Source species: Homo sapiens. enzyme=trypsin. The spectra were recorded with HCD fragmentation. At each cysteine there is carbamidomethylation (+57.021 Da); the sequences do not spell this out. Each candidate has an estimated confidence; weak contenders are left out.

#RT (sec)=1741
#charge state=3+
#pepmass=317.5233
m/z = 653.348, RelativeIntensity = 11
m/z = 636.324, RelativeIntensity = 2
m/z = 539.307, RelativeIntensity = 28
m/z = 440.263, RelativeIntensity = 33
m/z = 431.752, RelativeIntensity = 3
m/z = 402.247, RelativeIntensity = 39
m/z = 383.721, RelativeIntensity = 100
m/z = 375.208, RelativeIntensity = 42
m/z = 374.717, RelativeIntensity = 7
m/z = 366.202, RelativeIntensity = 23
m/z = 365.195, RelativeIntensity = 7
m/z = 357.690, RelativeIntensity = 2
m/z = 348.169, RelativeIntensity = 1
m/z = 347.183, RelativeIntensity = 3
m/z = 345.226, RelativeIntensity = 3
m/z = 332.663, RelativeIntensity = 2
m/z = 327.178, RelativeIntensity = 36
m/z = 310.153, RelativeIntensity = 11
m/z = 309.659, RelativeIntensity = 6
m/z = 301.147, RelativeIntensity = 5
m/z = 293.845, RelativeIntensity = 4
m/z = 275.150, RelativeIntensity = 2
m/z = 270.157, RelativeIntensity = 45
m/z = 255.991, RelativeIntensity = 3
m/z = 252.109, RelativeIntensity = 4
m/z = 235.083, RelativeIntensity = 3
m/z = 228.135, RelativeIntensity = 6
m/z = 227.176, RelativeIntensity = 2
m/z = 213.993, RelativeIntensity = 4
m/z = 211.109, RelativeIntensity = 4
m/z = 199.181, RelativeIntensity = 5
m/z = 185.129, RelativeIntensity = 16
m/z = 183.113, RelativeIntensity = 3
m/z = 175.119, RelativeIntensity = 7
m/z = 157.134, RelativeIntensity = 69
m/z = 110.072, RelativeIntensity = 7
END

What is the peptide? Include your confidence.
ALLNHGAVR 0.99

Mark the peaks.
175.119: y1 | 345.226: y3 | 402.247: y4 | 539.307: y5 | 270.157: y5 2+ | 653.348: y6 | 327.178: y6 2+ | 383.721: y7 2+ | 440.263: y8 2+ | 293.845: y8 3+ | 185.129: b2 | 636.324: y6-NH3 | 375.208: y7-NH3 2+ | 431.752: y8-NH3 2+ | 157.134: a2 | 199.181: int(LL-CO) | 227.176: int(LL) | 228.135: int(LN) | 252.109: int(NH) | 365.195: int(LNH) | 110.072: H immonium